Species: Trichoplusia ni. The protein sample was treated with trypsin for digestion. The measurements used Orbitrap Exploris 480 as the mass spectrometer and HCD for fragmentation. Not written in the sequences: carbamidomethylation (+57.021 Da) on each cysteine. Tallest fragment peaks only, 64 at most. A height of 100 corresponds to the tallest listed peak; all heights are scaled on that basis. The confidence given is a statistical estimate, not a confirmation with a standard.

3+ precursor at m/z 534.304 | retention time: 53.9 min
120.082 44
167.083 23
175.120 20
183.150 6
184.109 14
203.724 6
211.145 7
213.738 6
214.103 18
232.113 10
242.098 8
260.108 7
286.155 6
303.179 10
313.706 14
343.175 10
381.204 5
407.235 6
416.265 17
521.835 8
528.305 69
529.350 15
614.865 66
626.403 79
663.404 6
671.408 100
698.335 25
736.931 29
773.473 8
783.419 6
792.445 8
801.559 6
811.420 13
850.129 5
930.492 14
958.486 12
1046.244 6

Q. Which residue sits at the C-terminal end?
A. R = arginine.

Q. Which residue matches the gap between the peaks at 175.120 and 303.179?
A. Gap 128.059: glutamine (Q), residue mass 128.059.

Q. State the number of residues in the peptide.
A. The peptide is 13 residues long.

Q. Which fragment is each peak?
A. [(120.082, "immonium F"), (175.120, "y1"), (183.150, "int PL-CO"), (211.145, "int PL"), (232.113, "a2"), (242.098, "b2-H2O"), (260.108, "b2"), (286.155, "y2-NH3"), (303.179, "y2"), (313.706, "y5 2+"), (343.175, "int GER"), (416.265, "y3"), (521.835, "y8 2+"), (528.305, "precursor-H2O 3+"), (529.350, "y4"), (614.865, "y10 2+"), (626.403, "y5"), (671.408, "y11 2+"), (698.335, "b6-NH3"), (736.931, "y12 2+"), (773.473, "y6"), (811.420, "b7-NH3"), (958.486, "b8-NH3")]

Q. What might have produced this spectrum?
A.
- QMLGERLFPLIQR | 99%

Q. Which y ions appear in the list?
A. y1, y2, y3, y4, y5, y6, y8, y10, y11 and y12.

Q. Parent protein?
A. Polyadenylate-binding protein (LOC113496349, A0A7E5VT50), residues 544 to 556.

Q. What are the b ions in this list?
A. b2.

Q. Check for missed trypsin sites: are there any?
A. Yes; the enzyme missed 1, after R6.